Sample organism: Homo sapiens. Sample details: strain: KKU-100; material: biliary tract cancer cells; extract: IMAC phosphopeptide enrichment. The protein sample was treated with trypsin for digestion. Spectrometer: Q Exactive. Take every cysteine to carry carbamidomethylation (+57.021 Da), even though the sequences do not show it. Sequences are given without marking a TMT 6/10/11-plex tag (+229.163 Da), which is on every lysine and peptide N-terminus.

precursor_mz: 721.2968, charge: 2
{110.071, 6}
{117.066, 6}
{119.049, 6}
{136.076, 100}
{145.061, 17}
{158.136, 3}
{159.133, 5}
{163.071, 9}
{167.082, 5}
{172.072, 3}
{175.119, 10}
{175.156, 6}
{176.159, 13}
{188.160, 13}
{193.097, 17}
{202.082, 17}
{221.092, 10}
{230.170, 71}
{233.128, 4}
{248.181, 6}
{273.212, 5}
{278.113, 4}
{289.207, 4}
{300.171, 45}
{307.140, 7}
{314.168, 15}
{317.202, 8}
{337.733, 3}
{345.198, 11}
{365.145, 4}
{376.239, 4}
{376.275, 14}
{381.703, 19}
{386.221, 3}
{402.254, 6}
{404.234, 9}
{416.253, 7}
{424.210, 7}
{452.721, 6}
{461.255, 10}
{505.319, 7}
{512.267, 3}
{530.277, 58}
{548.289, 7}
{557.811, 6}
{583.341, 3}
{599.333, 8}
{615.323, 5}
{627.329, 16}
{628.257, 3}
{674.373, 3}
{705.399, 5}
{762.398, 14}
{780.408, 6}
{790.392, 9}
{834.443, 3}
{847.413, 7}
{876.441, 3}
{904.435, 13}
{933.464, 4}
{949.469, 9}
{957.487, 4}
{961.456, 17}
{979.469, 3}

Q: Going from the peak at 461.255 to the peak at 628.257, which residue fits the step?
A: They sit 167.002 apart, and that matches serine (S) with phosphorylation (residue mass 166.998).

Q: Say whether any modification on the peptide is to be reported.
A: Yes, it has phosphorylation on S4.

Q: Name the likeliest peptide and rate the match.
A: SSGS[Phospho]PYGGGYGSG, 0.99

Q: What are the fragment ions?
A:
163.071,y2
317.202,b1
404.234,b2
461.255,b3
628.257,b4
145.061,y2-H2O
202.082,y3-H2O
365.145,y4-H2O
386.221,b2-H2O
530.277,b4-H3PO4
627.329,b5-H3PO4
790.392,b6-H3PO4
847.413,b7-H3PO4
904.435,b8-H3PO4
961.456,b9-H3PO4
289.207,a1
376.239,a2
172.072,int GGG
193.097,int YG-CO
221.092,int YG
278.113,int YGG
136.076,imm(Y)
230.170,whole tag

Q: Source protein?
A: Heterogeneous nuclear ribonucleoprotein A3 (HNRNPA3, P51991), residues 355 to 367.